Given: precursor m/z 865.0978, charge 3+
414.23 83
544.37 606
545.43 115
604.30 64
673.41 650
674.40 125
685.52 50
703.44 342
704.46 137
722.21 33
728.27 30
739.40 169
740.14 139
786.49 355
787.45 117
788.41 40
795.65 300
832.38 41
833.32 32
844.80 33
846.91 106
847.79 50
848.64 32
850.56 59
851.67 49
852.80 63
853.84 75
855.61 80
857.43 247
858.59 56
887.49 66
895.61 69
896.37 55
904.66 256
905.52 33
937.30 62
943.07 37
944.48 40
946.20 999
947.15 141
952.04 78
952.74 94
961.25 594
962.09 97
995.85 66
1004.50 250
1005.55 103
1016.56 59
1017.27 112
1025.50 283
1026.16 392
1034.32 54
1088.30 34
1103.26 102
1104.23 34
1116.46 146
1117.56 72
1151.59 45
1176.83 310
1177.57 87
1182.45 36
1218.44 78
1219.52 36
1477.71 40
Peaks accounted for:
544.37 y5
673.41 y6
786.49 y7
1004.50 y9
1151.59 y10
1477.71 y13
739.40 y13^2+
946.20 y18^2+
1103.26 y21^2+
1176.83 y22^2+
604.30 b5
703.44 b6
944.48 b9
1116.46 b11
795.65 b15^2+
904.66 b17^2+
961.25 b18^2+
1025.50 b19^2+
685.52 b6-H2O
895.61 b17-H2O^2+
952.04 b18-H2O^2+
1016.56 b19-H2O^2+
857.43 y8 or b8
545.43 y5 iso1
674.40 y6 iso1
704.46 b6 iso1
787.45 y7 iso1
1005.55 y9 iso1
1117.56 b11 iso1
Putative peptide: LQFSKVPGSGDPDNFFAIEPTNGR 99%
Molecular formula: C116H173N31O37; Calculated mass: 2592.2609 Da; Error: +4.1 ppm; Neutral mass: 2592.272 Da; Stretches of unproven order: L1-Q2, S4-K5, P7-S9, G10-D11, P12-N14, F16-A17, P20-R24

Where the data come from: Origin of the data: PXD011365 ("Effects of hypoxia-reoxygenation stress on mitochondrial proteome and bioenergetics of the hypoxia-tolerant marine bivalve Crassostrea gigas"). Organism: Magallana gigas. The sample: material: gill mitochondria. Proteins were proteolysed with trypsin. The spectra were recorded with CID fragmentation. The fragment scans are low resolution (about ±0.5 m/z).